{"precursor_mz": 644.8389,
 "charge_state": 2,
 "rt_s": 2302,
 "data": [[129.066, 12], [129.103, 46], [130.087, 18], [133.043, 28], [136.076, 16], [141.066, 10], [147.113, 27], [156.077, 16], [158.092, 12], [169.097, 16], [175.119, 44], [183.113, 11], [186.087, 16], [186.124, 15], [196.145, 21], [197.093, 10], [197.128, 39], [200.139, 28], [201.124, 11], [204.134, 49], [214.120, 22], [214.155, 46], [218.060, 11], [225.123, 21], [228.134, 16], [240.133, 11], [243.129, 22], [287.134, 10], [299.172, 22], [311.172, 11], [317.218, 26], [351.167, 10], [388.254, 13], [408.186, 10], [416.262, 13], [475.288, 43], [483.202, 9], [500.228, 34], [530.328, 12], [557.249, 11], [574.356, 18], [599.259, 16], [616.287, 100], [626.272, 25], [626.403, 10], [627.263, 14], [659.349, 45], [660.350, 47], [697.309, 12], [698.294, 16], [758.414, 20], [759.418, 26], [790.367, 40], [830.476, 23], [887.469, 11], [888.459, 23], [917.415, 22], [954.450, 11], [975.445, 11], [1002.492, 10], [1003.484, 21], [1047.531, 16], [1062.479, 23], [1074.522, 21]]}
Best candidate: QLGC[Carbamidomethyl]GQAVSALGK
Confidence: almost certain
Elemental formula: C53H93N17O18S | Error: +2.1 ppm | Intensity explained: 34% | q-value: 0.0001 | From protein: Scavenger receptor cysteine-rich domain-containing protein DMBT1 (Cdcp3, A0A1L1SUH6) | Organism: Mus musculus | Measured neutral mass: 1287.663 Da | Residues the ladder does not order: Q1-L2, G5-A7
Fragment ions:
147.113 y1
204.134 y2
317.218 y3
388.254 y4
475.288 y5
574.356 y6
830.476 y9
1047.531 y11
299.172 b3
129.103 y1-H2O
130.087 y1-NH3
186.124 y2-H2O
225.123 b2-NH3
626.272 b6-H2O
697.309 b7-H2O
698.294 b7-NH3
954.450 b10-H2O
214.155 a2
133.043 imm C(cam)
Looks chimeric with: VNADEVGGEALGR/2 at m/z 643.82, with y1 175.119, b2 214.120, y4 416.262, y7 659.349, y8 758.414, y10 1002.492

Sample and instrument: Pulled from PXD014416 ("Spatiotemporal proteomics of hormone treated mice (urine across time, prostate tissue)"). In terms of species, the sample is from Mus musculus. Recorded for this sample: material: prostate; treatment: untreated; time: 8 weeks. Proteins were proteolysed with trypsin. These are HCD spectra acquired on Q Exactive.